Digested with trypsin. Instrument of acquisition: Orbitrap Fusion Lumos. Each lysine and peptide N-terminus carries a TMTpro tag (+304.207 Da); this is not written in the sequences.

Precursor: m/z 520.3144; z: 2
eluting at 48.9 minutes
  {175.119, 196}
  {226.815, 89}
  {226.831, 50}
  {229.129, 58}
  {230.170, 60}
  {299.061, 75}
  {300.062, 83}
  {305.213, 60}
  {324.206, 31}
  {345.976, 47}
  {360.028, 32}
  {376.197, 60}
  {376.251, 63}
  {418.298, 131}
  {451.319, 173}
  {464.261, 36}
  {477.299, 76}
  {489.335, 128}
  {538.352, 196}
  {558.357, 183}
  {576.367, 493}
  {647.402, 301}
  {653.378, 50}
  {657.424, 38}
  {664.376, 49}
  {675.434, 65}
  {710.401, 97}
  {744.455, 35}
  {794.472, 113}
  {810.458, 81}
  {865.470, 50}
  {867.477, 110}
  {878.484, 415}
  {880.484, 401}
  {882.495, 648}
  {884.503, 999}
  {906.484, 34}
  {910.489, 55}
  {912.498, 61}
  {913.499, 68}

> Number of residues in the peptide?
7 amino acid residues.

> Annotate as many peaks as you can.
175.12 (y1) | 464.26 (y4) | 664.38 (y6) | 376.25 (b1) | 477.30 (b2) | 576.37 (b3) | 647.40 (b4) | 794.47 (b5) | 229.13 (y2-NH3) | 376.20 (y3-NH3) | 558.36 (b3-H2O) | 305.21 (whole tag)

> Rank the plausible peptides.
ATVAFAR 0.99

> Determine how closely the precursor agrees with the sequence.
Theoretical m/z = 520.3146, thus error = -0.4 ppm.

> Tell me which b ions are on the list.
b1, b2, b3, b4 and b5.

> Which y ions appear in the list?
y1, y4 and y6.